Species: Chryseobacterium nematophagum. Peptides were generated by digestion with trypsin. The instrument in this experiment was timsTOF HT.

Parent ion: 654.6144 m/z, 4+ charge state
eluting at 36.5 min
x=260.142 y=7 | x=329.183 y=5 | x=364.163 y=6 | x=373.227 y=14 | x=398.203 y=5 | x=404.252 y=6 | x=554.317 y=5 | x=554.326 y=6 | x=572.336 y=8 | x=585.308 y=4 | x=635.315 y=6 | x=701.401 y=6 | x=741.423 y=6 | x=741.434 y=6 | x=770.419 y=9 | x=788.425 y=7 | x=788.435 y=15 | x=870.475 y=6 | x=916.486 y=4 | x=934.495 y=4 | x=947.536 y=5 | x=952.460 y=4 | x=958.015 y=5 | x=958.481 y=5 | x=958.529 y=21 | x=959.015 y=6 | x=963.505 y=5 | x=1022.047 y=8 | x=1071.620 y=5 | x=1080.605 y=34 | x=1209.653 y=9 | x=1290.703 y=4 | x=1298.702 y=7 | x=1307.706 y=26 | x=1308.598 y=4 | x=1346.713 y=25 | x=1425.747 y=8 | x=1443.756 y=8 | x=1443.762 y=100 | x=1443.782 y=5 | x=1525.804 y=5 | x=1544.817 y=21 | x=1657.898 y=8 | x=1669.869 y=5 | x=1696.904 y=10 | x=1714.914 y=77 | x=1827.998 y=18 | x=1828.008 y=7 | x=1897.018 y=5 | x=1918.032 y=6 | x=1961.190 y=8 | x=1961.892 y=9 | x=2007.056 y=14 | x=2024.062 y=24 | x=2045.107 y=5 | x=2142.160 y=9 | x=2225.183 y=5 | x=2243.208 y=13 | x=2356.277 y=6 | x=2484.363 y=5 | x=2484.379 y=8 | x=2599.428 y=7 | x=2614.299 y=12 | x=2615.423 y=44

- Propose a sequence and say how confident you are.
  MKITVQSIGLTPHEPLESHIEKK
Reliability: confident, 99%

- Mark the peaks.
  m/z 260.142: b2
m/z 329.183: int TVQ
m/z 364.163: int PHE
m/z 373.227: b3
m/z 404.252: y3
m/z 701.401: b6
m/z 741.423: y6
m/z 770.419: b7-H2O
m/z 788.435: b7
m/z 870.475: y7
m/z 958.015: y17++
m/z 958.529: b9
m/z 1022.047: y18++
m/z 1071.620: b10
m/z 1080.605: y9
m/z 1209.653: y10
m/z 1346.713: y11
m/z 1425.747: y12-H2O
m/z 1443.756: y12
m/z 1544.817: y13
m/z 1657.898: y14
m/z 1696.904: y15-H2O
m/z 1714.914: y15
m/z 1827.998: y16
m/z 1897.018: y17-H2O
m/z 2142.160: y19
m/z 2225.183: y20-H2O
m/z 2243.208: y20
m/z 2356.277: y21
m/z 2484.379: y22
m/z 2615.423: precursor

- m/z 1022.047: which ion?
  Ion: y18++. m/z: 1022.047. Corresponds to the last 18 residues (QSIGLTPHEPLESHIEKK), charge 2+.

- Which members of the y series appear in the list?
  y3, y6, y7, y9, y10, y11, y12, y13, y14, y15, y16, y17, y18, y19, y20, y21 and y22.